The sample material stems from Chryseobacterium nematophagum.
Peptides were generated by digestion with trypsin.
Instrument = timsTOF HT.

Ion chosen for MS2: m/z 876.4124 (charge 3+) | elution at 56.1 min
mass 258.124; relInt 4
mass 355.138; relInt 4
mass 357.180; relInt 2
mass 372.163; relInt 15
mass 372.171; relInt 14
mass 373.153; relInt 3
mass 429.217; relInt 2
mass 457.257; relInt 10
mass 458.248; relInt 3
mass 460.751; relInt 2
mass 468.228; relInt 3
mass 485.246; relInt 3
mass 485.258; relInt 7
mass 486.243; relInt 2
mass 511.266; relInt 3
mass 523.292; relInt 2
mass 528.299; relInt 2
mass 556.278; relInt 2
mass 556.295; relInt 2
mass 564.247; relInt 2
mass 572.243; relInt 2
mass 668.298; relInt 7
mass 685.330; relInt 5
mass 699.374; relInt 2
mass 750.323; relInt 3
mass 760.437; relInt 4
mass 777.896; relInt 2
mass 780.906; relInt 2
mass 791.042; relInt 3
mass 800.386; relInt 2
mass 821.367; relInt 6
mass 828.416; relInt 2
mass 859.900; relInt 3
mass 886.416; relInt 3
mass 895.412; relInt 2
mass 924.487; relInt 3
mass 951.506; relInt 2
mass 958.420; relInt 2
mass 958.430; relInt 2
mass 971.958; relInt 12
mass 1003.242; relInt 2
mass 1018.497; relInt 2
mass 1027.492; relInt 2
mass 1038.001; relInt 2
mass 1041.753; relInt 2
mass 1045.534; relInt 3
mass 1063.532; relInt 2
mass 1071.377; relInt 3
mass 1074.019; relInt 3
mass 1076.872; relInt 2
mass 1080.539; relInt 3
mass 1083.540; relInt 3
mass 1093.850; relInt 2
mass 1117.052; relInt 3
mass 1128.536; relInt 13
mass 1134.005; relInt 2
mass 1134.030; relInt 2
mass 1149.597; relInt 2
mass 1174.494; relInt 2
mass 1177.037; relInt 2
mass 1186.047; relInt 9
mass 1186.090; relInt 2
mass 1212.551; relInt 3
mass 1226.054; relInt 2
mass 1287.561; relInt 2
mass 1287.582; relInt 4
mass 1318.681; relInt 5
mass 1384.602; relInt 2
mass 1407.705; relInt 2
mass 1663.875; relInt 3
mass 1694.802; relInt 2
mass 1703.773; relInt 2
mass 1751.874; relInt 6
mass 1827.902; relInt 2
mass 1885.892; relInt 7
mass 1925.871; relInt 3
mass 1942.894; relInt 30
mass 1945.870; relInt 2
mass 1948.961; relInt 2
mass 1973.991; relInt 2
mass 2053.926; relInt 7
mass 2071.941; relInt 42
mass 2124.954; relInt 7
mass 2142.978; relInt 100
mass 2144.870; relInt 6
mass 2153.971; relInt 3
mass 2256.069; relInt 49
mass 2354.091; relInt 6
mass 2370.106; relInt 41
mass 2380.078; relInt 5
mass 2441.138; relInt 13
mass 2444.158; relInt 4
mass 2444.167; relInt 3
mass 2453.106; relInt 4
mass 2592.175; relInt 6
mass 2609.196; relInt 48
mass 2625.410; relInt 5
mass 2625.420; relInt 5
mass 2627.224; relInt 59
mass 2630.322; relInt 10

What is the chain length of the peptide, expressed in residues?
It contains 22 residues.

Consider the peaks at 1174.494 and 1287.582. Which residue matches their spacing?
With a residue mass of 113.084, leucine or isoleucine (L/I) matches the gap of 113.088.

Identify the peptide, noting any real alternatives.
WANIAEGNLEEILTDHAWC[+57.0215]EQK, high, 99%

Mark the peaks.
258.124: b2
355.138: b3-NH3
357.180: int(NLE)
372.163: b3
457.257: a4
468.228: b4-NH3
485.246: b4
485.258: int(LEEI)
556.295: b5
564.247: y4
668.298: b6-NH3
685.330: b6
750.323: y5
821.367: y6
886.416: y14^2
895.412: b16-NH3^2
958.420: y7
971.958: y16^2
1128.536: y19^2
1174.494: y9
1177.037: b20^2
1212.551: y21-NH3^2
1287.582: y10
1885.892: y15
1925.871: y16-NH3
1942.894: y16
2053.926: y17-H2O
2071.941: y17
2124.954: y18-H2O
2142.978: y18
2256.069: y19
2370.106: y20
2441.138: y21
2627.224: p

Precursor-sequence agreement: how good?
+1.2 ppm, based on a calculated m/z of 876.4113.